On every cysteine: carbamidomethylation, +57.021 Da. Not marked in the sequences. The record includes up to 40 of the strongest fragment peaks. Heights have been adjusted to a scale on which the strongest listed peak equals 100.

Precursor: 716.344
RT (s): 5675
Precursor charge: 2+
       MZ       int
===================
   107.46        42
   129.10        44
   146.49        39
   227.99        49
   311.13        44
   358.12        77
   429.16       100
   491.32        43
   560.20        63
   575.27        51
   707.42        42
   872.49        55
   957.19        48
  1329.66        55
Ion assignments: y5 at 575.27, y8 at 872.49, b3 at 358.12, b4 at 429.16, b5 at 560.20
Interpretation: [+27.9949]-EAEAMALLAEAER - 40%; or something else - 60%
Observed mass: 1430.673 Da

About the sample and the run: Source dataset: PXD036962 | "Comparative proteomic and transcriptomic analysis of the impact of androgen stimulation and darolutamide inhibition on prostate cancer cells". The sample was sourced from Homo sapiens. Recorded for this sample: strain: VCaP; material: prostate cancer cell line. For digestion, trypsin was used. Acquisition details: instrument Q Exactive Plus, fragmentation HCD.